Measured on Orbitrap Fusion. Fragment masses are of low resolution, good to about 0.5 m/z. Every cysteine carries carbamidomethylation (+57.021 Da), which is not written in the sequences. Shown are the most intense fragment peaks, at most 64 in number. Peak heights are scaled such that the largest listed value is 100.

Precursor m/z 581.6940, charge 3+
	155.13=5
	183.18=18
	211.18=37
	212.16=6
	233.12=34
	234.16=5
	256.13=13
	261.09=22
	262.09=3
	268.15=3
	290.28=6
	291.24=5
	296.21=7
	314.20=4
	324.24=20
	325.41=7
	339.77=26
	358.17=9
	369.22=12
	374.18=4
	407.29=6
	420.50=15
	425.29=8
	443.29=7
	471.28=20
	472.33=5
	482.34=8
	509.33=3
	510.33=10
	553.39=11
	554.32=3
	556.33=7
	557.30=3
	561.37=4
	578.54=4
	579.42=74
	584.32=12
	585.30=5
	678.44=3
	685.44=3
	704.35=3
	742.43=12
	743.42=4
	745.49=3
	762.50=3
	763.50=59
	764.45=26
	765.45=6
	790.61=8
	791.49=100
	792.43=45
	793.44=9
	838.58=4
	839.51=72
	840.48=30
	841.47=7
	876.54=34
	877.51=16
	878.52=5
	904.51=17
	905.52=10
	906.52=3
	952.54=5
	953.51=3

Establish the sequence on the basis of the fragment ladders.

The precursor appears at m/z 581.6940 with charge 3+; its neutral mass is 1742.060 Da.

y fragments, read from the C-terminus, starting with one water and one proton (19.018):
y? 155.13: +136.11 = an open gap
y? 256.13: +101.00 = T
y? 369.22: +113.09 = L/I
y? 482.34: +113.12 = L/I
y? 579.42: +97.08 = P
y? 742.43: +163.01 = Y
y? 839.51: +97.08 = P
y? 952.54: +113.03 = L/I
Last y -> MH+ (whole peptide): 790.53 = an open gap

Take a proton (1.007) as the start and read the b series from the N-terminus:
b? 314.20: +313.19 = an open gap
b? 510.33: +196.13 = tentatively P + V, order unknown
b? 678.44: +168.11 = tentatively A + P, order unknown
b? 791.49: +113.05 = L/I
b? 904.51: +113.02 = L/I

Result: <gap 313.19><gap 196.13><gap 168.11>LLPYPLLT<gap 136.11>, incomplete where a mass is shown. Mass does not tell L from I, so L stands for either.

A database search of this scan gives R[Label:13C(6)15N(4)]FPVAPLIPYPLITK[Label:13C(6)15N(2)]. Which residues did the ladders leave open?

R[Label:13C(6)15N(4)]F accounts for the 313.19 gap (calc. 313.178).
PV accounts for the 196.13 gap (calc. 196.121).
AP accounts for the 168.11 gap (calc. 168.090).
K[Label:13C(6)15N(2)] accounts for the 136.11 gap (calc. 136.109).
Peptide mass: 1742.061 Da (calculated).

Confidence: 99%
Assigned peaks: 155.13 (y1), 256.13 (y2), 290.28 (y5²⁺), 296.21 (b2-H2O), 314.20 (b2), 339.77 (b6²⁺), 369.22 (y3), 420.50 (y7²⁺), 482.34 (y4), 510.33 (b4), 553.39 (a5), 561.37 (y5-H2O), 579.42 (y5), 678.44 (b6), 742.43 (y6), 743.42 (y6+i), 791.49 (b7), 792.43 (b7+i), 839.51 (y7), 840.48 (y7+i), 904.51 (b8), 905.52 (b8+i), 952.54 (y8), 953.51 (y8+i)